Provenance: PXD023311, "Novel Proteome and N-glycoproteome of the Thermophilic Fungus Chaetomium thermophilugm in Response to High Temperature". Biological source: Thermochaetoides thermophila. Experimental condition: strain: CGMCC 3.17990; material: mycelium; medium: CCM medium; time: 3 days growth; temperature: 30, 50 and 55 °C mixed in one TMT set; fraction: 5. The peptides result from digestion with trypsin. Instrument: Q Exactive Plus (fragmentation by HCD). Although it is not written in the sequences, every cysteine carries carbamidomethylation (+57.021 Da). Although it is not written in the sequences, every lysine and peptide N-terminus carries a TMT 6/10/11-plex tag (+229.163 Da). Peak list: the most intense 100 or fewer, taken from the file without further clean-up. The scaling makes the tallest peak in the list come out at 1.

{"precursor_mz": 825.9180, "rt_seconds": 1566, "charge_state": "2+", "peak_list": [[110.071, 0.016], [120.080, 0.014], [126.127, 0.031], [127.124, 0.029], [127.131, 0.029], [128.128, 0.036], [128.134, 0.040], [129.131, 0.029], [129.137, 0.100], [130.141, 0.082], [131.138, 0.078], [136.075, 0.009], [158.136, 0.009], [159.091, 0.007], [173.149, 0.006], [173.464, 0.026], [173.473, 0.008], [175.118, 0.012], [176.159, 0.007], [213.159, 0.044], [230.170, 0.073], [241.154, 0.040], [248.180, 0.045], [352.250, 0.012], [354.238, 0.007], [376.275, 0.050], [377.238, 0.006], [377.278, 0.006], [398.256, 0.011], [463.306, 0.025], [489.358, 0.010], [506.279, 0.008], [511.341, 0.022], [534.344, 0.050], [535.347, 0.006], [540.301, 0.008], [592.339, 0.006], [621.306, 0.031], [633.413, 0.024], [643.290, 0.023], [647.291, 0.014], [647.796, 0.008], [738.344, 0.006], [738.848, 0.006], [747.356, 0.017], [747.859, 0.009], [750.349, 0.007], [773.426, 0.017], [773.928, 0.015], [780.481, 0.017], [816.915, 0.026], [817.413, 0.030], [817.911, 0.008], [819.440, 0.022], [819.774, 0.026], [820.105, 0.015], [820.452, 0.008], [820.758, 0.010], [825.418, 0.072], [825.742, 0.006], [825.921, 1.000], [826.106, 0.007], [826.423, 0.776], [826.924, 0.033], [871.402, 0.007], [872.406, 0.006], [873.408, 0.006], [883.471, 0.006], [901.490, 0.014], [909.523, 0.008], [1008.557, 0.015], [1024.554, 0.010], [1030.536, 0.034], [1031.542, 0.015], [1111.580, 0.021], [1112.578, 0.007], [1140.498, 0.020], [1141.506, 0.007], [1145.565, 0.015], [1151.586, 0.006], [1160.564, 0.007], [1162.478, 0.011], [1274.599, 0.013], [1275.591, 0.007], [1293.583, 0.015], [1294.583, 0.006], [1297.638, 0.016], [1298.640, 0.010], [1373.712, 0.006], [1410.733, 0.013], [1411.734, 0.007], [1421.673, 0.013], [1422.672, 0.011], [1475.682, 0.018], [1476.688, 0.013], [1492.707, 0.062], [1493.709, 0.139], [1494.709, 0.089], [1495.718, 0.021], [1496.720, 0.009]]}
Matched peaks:
- y1 +K, 376.275
- y2 +L, 489.358
- y5 +NFE(+21.98), 901.490
- y6 +E, 1030.536
- y7 +D, 1145.565
- y8 +E, 1274.599
- b1 +F, 377.238
- b2 +E, 506.279
- b3 +D, 621.306
- b4 +E, 750.349
- b7 +NFE(+21.98), 1162.478
- precursor-H2O++, 816.915
- precursor-NH3++, 817.413
- precursor++, 825.921
- imm. F, 120.080
- intact tag, 230.170
- tag reporter, 126.127
- tag reporter, 127.124
- tag reporter, 127.131
- tag reporter, 128.128
- tag reporter, 128.134
- tag reporter, 129.131
- tag reporter, 129.137
- tag reporter, 130.141
- tag reporter, 131.138
- y1 isotope, 377.278
- precursor-NH3++ isotope, 817.911
- precursor++ isotope, 826.423
- precursor++ 2nd isotope, 826.924
- y6 isotope, 1031.542
Assignment: FEDENFELK with a sodium ion in place of a proton (+21.982 Da) (unlocalised) 0.90
Organism: Chaetomium thermophilum; Precursor neutral mass: 1649.821 Da